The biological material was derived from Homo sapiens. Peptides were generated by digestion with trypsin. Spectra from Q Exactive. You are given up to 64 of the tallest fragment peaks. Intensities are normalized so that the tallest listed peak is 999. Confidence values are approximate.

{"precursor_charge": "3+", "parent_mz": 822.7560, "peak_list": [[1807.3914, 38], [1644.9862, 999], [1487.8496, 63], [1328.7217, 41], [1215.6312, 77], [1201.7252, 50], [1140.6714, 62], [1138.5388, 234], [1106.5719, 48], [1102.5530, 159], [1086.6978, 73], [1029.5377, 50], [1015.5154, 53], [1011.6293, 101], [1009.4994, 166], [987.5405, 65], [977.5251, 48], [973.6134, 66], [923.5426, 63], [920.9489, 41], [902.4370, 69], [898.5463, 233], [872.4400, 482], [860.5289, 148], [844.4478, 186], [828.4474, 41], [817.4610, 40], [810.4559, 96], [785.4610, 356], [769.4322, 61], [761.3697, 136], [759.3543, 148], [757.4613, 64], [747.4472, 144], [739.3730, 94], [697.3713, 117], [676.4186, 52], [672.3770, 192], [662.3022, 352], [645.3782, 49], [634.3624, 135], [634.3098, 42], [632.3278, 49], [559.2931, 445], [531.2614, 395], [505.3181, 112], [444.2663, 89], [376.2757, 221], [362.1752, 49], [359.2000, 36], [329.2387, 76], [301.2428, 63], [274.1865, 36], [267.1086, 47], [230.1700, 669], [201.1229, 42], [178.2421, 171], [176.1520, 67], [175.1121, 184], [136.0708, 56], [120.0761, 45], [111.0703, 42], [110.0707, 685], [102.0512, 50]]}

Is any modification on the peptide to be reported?
Yes: a TMT 6/10/11-plex tag on the N-terminus.

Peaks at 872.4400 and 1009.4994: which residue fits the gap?
The step is 137.0594; histidine (H) has residue mass 137.0589 and matches it.

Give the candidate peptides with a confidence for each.
[TMT6plex]-EGDMPIHELLSLYGYGSTVR
Chance of being right: 99%

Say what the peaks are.
* 110.0707 = Imm-H
* 230.1700 = whole tag
* 872.4400 = b6
* 531.2614 = b3
* 662.3022 = b4
* 1138.5388 = b8
* 844.4478 = a6
* 1009.4994 = b7
* 1102.5530 = y10
* 759.3543 = b5
* 739.3730 = y7
* 1215.6312 = y11
* 902.4370 = y8
* 1015.5154 = y9
* 634.3098 = a4
* 1328.7217 = y12
* 274.1865 = y2

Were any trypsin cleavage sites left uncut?
It has none.

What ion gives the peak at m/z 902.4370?
The peak at m/z 902.4370 is assigned to y8, which represents the last 8 residues (YGYGSTVR), charge 1+.

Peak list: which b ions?
b3, b4, b5, b6, b7 and b8.